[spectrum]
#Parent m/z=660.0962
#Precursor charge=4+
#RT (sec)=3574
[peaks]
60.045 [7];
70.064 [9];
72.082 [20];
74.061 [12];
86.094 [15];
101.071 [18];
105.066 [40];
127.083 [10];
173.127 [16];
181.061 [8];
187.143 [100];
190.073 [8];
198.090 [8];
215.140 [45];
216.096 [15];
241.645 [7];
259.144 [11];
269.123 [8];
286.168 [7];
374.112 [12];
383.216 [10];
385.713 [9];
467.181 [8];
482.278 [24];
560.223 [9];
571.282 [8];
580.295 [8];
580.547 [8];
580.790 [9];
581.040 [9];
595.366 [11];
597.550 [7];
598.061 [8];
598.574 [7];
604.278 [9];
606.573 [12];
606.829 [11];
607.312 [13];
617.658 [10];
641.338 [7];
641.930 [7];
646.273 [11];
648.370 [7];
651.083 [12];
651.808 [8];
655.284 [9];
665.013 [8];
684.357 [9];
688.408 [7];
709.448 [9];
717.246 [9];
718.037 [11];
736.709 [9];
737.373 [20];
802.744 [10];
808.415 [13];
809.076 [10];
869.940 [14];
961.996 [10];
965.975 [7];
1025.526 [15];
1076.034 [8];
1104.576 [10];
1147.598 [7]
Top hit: TISQGTGAAIETARN[Deamidated]GDADVILVHAR (prob. 0.60)
Measured neutral mass: 2636.356 Da
Explained peaks:
immonium S: 60.045
immonium V: 72.082
a1: 74.061
immonium L/I: 86.094
immonium Q: 101.071
a2: 187.143
b2: 215.140
internal-GTG: 216.096
y4++: 241.645
y3: 383.216
y4: 482.278
b6-NH3: 571.282
y5: 595.366
y17+++: 617.658
y18+++: 641.338
y19+++: 665.013
y22+++: 736.709
y24+++: 808.415
y20++: 1025.526
y22++: 1104.576

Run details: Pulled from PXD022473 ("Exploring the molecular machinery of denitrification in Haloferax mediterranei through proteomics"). The sample was sourced from Haloferax mediterranei ATCC 33500. The sample: strain: R-4 (ATCC 33500); material: membrane fraction (detergent micelles); genotype: wild type; treatment: anaerobic with 50 mM nitrate (denitrifying); time: 6 days anaerobic incubation; medium: 20% salt water with 0.5% yeast extract; extract: Triton X-100 solubilised membrane proteins; method: reversed-phase peptide LC, positive ESI QTOF, Auto MS/MS. Protease used: trypsin. Note that fragmentation was by CID.